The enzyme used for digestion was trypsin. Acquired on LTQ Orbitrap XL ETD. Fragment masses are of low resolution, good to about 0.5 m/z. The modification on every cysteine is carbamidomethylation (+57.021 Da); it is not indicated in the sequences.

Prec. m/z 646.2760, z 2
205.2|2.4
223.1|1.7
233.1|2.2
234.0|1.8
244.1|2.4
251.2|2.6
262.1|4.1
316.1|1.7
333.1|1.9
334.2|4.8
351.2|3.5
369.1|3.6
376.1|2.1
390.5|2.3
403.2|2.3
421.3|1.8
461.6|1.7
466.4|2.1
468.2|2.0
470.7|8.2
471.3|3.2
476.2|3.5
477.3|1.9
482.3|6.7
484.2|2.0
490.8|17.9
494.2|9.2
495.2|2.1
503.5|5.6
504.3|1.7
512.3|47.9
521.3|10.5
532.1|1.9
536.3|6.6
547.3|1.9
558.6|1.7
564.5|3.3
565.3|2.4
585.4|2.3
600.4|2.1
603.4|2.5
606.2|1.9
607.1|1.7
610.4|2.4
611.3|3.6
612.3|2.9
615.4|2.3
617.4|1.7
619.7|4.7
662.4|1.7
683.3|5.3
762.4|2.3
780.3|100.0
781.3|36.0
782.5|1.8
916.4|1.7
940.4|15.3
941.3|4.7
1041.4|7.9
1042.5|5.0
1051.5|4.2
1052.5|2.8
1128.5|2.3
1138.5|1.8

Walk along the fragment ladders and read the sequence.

At charge 2+, a precursor m/z of 646.2760 gives a neutral mass of 1290.537 Da.

y-ion ladder, read starting at the C-terminus, from H2O plus a proton (19.018):
y(n) 376.1: +357.1 = a gap, left open
y(n) 536.3: +160.2 = C(+57.02)
y(n) 683.3: +147.0 = F
y(n) 780.3: +97.0 = P
y(n) 940.4: +160.1 = C(+57.02)
y(n) 1041.4: +101.0 = T
y(n) 1128.5: +87.1 = S
Subtract the last y ion from the whole peptide (MH+): 163.0 = Y

Result: YSTCPFC(357.1 Da), incomplete where a mass is shown.

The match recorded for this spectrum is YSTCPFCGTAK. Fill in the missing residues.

Gap 357.1 -> GTAK (357.201)
Calculated mass 1290.537 Da; observed 1290.537 Da.

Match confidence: very strong, 99%
Identified fragments:
780.3 → y7+
512.3 → b4+ or y9-H2O++
781.3 → y7+ iso1
940.4 → y8+
521.3 → y9++
494.2 → b4-H2O+
470.7 → y8++
1041.4 → y9+
536.3 → y5+
683.3 → y6+
1042.5 → y9+ iso1
334.2 → b3-H2O+
941.3 → y8+ iso1
251.2 → b2+
762.4 → y7-H2O+
1128.5 → y10+
233.1 → b2-H2O+
376.1 → y4+
495.2 → b4-H2O+ iso1
223.1 → a2+